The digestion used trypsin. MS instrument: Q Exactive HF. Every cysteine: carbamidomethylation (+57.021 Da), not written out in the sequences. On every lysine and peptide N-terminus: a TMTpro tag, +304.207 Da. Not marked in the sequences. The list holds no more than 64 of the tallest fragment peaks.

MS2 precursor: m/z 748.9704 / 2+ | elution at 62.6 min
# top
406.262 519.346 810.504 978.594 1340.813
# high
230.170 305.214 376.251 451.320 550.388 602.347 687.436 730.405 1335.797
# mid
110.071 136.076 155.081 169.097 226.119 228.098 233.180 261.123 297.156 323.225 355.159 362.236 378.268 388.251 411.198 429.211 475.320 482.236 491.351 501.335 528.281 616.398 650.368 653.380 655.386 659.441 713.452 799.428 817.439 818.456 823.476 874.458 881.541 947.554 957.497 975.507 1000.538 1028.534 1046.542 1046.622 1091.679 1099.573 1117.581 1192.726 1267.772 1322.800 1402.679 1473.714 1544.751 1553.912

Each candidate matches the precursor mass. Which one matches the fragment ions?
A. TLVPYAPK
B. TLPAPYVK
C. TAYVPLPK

B, sequence TLPAPYVK. Matched b and y ions: 6 for A, 13 for B and 4 for C.

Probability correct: 0.99
What each peak is: {"136.08": "Imm-Y", "169.10": "internal PA", "261.12": "internal PY", "305.21": "whole tag", "378.27": "a1", "406.26": "b1", "429.21": "internal PAPY", "451.32": "y1", "491.35": "a2", "501.34": "b2-H2O", "519.35": "b2", "528.28": "internal PAPYV", "550.39": "y2", "616.40": "b3", "659.44": "a4", "687.44": "b4", "713.45": "y3", "810.50": "y4", "881.54": "y5", "947.55": "b6", "978.59": "y6", "1046.62": "b7", "1091.68": "y7"}